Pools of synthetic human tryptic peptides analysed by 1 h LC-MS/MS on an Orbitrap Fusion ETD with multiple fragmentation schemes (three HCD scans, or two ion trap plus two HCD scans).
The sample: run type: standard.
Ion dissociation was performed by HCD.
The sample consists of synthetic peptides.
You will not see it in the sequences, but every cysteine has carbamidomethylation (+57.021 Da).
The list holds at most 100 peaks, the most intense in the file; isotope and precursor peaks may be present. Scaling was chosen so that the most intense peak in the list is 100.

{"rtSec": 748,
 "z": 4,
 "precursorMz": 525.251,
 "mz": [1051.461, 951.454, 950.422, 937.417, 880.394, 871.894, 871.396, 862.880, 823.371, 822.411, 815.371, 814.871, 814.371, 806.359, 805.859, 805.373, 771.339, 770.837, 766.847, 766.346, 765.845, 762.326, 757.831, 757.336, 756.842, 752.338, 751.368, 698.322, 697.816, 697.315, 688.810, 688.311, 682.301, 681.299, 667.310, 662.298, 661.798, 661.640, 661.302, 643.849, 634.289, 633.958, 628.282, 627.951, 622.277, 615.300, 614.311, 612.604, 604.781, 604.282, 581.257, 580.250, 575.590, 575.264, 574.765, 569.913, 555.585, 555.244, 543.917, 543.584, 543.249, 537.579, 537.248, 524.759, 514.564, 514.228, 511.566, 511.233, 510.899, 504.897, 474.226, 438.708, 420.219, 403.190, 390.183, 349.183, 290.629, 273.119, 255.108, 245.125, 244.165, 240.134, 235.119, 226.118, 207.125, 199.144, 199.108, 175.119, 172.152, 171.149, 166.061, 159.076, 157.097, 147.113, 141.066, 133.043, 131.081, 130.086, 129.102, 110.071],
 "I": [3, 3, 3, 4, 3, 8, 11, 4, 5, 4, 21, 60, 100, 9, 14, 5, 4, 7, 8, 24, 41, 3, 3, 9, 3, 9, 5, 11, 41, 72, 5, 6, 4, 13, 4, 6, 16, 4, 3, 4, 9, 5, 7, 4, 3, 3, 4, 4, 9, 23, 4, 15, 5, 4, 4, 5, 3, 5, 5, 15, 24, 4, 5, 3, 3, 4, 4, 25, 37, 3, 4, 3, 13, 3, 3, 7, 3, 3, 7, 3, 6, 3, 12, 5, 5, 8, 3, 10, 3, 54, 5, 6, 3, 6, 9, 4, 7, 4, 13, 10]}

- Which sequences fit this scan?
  {"VVGTNPHADRNGGAATCASSR": "secure, 99%"}

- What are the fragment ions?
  {"175.119": "y1", "349.183": "y3", "420.219": "y4", "580.250": "y5", "290.629": "y5++", "681.299": "y6", "752.338": "y7", "823.371": "y8", "880.394": "y9", "937.417": "y10", "1051.461": "y11", "604.282": "y12++", "403.190": "y12+++", "661.798": "y13++", "697.315": "y14++", "765.845": "y15++", "510.899": "y15+++", "814.371": "y16++", "543.249": "y16+++", "871.396": "y17++", "950.422": "y19++", "633.958": "y19+++", "199.144": "b2", "245.125": "y2-NH3", "688.311": "y14-H2O++", "756.842": "y15-H2O++", "757.336": "y15-NH3++", "805.859": "y16-NH3++", "862.880": "y17-NH3++", "751.368": "b16-NH3++", "171.149": "a2", "129.102": "internal VG-CO", "131.081": "internal GT-CO", "141.066": "internal GT-H2O", "157.097": "internal VG", "159.076": "internal GT", "207.125": "internal PH-CO", "235.119": "internal PH", "255.108": "internal GTN-H2O", "273.119": "internal GTN", "110.071": "immonium H", "133.043": "immonium C(cam)", "172.152": "a2 iso1", "511.233": "y15+++ iso1", "511.566": "y15+++ iso2", "543.584": "y16+++ iso1", "543.917": "y16+++ iso2", "581.257": "y5 iso1", "604.781": "y12++ iso1", "634.289": "y19+++ iso1", "662.298": "y13++ iso1", "682.301": "y6 iso1", "688.810": "y14-H2O++ iso1", "697.816": "y14++ iso1", "698.322": "y14++ iso2", "757.831": "y15-NH3++ iso1", "766.346": "y15++ iso1", "766.847": "y15++ iso2", "806.359": "y16-NH3++ iso1", "814.871": "y16++ iso1", "815.371": "y16++ iso2", "871.894": "y17++ iso1"}